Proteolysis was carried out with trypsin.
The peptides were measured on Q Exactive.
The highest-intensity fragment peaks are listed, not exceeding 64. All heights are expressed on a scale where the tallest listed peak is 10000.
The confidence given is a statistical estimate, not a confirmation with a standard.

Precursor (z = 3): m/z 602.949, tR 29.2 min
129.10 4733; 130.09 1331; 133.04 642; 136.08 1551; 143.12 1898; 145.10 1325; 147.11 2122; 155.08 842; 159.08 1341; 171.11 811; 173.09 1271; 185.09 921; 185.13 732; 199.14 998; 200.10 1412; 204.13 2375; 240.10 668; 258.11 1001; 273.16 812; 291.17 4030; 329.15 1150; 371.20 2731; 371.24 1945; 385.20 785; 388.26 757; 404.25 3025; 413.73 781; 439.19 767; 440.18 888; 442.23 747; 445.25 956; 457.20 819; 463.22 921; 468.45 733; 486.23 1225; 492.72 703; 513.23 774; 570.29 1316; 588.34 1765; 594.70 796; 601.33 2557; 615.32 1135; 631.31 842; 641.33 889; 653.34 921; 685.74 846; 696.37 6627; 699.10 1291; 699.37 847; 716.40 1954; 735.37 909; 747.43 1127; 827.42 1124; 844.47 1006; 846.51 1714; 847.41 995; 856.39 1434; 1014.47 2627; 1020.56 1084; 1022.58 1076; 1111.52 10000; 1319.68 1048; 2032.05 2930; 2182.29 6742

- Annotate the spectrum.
  147.11 = y1 +K, 371.20 = y3 +HS, 486.23 = y4 +D, 696.37 = y6 +PI, 856.39 = y7 +C(cam), 1014.47 = y9 +SA, 1111.52 = y10 +P, 173.09 = b2 +AT, 129.10 = y1-H2O, 130.09 = y1-NH3, 155.08 = b2-H2O, 329.15 = b4-H2O, 145.10 = a2, 133.04 = C(cam) immonium

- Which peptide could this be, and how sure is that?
  ATSSFTTPSAC(cam)PIDHSK
Chance of being right: 99%

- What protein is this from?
  Holocytochrome c-type synthase (CYC3, A0A8H6C097), residues 16 to 32.

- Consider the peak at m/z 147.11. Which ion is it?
  Assignment for m/z 147.11: y1, i.e. the last residue (K), charge 1+.